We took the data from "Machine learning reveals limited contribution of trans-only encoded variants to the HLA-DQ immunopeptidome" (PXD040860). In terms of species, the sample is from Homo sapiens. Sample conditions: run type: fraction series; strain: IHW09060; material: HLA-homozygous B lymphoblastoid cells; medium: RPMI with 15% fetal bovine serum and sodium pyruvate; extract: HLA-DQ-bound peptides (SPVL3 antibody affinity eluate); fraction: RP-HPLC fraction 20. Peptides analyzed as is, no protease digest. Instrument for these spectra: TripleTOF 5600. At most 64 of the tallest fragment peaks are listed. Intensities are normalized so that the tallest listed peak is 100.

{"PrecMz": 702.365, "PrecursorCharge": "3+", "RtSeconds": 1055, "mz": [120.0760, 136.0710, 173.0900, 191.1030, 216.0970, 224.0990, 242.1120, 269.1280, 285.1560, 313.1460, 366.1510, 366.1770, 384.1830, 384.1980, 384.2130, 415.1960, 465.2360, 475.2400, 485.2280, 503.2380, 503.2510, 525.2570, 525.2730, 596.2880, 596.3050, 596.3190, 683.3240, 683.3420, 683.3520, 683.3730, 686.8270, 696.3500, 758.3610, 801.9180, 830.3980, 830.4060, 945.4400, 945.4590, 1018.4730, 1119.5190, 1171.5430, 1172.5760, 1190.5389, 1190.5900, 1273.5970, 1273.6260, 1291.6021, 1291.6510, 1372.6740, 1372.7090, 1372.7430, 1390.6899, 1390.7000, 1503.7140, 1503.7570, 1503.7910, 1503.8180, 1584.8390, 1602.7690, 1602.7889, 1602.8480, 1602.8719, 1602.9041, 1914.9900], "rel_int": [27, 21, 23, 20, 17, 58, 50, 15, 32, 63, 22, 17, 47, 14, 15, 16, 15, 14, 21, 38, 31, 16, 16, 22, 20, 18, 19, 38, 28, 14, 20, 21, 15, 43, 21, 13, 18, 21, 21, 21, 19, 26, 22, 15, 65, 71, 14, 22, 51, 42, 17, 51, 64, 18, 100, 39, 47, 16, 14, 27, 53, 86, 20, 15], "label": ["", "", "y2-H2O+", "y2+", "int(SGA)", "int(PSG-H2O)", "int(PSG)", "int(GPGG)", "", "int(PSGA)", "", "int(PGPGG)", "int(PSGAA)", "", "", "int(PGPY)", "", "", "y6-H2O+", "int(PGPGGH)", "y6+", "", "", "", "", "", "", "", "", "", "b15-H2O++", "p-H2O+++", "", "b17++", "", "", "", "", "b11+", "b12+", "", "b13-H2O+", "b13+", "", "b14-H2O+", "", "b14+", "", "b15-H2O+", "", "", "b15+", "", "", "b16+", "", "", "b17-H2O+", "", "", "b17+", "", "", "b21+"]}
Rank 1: TPGPYPGPGGHTATVLVPSGAAT (90%)
PTMs: none; Chemical formula: C94H145N25O30; Matched intensity: 50%; Taxon: Homo sapiens; Neutral mass: 2104.073 Da; Residues whose order the peaks leave open: T1-H11, P18-A21, A22-T23